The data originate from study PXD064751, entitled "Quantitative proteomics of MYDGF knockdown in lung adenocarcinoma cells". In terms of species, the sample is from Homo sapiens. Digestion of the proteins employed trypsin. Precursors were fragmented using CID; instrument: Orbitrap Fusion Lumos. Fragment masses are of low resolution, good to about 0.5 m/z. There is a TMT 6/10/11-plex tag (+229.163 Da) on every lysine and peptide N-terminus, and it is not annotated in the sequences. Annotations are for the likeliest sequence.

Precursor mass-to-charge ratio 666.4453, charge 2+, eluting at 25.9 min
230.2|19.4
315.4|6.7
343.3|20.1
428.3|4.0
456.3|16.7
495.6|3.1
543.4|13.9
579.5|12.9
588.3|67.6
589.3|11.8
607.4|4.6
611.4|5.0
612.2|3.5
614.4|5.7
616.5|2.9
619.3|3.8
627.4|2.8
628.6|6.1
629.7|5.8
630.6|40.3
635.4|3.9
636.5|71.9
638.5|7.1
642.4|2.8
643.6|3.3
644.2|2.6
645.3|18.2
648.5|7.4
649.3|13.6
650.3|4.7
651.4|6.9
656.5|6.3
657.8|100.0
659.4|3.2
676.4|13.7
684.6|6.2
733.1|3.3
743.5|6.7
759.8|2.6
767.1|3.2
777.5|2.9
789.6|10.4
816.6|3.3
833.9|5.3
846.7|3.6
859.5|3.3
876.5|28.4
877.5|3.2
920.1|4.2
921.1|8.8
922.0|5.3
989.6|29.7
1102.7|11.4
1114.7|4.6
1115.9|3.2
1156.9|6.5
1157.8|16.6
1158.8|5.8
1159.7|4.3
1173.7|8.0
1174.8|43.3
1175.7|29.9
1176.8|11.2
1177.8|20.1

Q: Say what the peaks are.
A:
a1 315.4
b1 343.3
a2 428.3
b2 456.3
b3 543.4
b7(2+) 579.5
b4-H2O 638.5
b4 656.5
prec-H2O(2+) 657.8
y4-NH3 659.4
y4 676.4
b5 743.5
y5 789.6
y6-NH3 859.5
y6 876.5
y6 M+1 877.5
y7 989.6
b7 1157.8
b7 M+1 1158.8

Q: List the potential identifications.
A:
1. LLSISGKR | 0.99

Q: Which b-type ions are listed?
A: b1, b2, b3, b4, b5 and b7.